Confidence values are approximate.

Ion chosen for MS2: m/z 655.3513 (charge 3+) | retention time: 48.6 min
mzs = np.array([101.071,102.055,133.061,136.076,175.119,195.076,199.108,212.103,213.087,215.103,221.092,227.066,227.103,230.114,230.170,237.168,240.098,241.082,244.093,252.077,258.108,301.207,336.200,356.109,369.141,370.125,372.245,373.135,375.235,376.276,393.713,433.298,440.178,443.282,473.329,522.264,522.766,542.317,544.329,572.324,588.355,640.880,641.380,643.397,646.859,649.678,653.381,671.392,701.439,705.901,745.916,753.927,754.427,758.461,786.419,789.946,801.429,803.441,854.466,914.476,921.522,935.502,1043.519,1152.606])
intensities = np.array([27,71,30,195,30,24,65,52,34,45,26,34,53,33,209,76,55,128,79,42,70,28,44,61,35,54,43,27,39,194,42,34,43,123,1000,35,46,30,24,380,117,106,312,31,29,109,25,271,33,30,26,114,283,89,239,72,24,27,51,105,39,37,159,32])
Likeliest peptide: [TMT6plex]-AAAEVN[Deamidated]QEYGLDPK[TMT6plex] (99%)
Mods: a TMT 6/10/11-plex tag on the N-terminus, deamidation on N6 and a TMT 6/10/11-plex tag on K14
Precursor error: +0.8 ppm
Matched intensity: 66%
Backbone bonds with an ion: 13 of 13
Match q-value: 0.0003
Residues whose order the peaks leave open: none
Annotation: immonium Q at 101.071, immonium E at 102.055, immonium Y at 136.076, internal DP at 213.087, internal VN[Deamidated] at 215.103, internal YG at 221.092, internal QE-CO at 230.114, tag ion at 230.170, y2++ at 237.168, internal QE-H2O at 240.098, internal N[Deamidated]Q at 244.093, internal QE at 258.108, b1 at 301.207, b2 at 372.245, internal N[Deamidated]QE at 373.135, y1 at 376.276, b3 at 443.282, y2 at 473.329, a4 at 544.329, b4 at 572.324, y3 at 588.355, a5 at 643.397, precursor-NH3+++ at 649.678, b5-H2O at 653.381, b5 at 671.392, y4 at 701.439, y5 at 758.461, b6 at 786.419, b7 at 914.476, y6 at 921.522, b8 at 1043.519

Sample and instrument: The specimen is from Mus musculus. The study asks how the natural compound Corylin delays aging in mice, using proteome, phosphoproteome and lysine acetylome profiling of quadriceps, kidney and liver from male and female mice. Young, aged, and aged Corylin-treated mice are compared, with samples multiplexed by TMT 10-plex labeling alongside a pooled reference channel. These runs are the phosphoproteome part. Protease for the digest: trypsin. Spectra were acquired on Orbitrap Fusion Lumos.